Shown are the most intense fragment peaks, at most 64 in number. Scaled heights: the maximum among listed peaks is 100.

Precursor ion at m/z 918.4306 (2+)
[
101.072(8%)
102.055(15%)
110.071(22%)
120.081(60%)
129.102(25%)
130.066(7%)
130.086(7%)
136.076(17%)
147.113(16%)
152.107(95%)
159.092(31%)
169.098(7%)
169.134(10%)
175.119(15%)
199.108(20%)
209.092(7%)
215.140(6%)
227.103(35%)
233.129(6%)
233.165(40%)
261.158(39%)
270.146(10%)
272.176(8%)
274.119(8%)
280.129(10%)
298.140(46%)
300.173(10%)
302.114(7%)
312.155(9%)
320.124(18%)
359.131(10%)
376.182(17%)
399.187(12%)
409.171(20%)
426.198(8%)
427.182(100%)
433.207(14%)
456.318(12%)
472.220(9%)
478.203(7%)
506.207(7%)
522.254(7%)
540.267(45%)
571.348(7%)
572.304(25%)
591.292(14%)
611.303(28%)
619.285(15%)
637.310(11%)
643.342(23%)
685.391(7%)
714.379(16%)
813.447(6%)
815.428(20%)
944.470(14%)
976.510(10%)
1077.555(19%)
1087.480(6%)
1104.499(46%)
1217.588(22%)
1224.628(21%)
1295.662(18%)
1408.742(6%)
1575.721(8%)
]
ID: IFGDWLC(cam)ETAAK(cr)DNK
Match probability: 0.90
PTMs: carbamidomethylation on C7 and crotonylation on K12; Calculated mass: 1834.8560 Da; Precursor mass error: -5.1 ppm; Backbone bonds with an ion: 12 of 14; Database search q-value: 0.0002; From protein: 1-deoxy-D-xylulose-5-phosphate synthase (dxs, Q8XE76); Position in protein: 324-338; Species: Escherichia coli
Peak labels: {"147.113": "y1", "376.182": "y3", "572.304": "y4", "643.342": "y5", "714.379": "y6", "815.428": "y7", "944.470": "y8", "1104.499": "y9", "1217.588": "y10", "261.158": "b2", "433.207": "b4", "619.285": "b5", "1575.721": "b13", "129.102": "y1-H2O", "130.086": "y1-NH3", "1087.480": "y9-NH3", "300.173": "b3-H2O", "233.165": "a2", "591.292": "a5", "320.124": "int. FGD", "426.198": "int. K(cr)DN", "472.220": "int. GDWL", "506.207": "int. FGDW", "102.055": "imm E", "120.081": "imm F", "159.092": "imm W"}

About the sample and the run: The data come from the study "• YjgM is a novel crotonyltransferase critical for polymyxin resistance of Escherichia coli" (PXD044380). Material from Escherichia coli was analysed. Sample conditions: material: whole-cell protein; genotype: wild type; extract: crotonyl-lysine peptide enrichment. Peptides were generated by digestion with trypsin. Spectra were acquired by HCD fragmentation; the instrument was Q Exactive.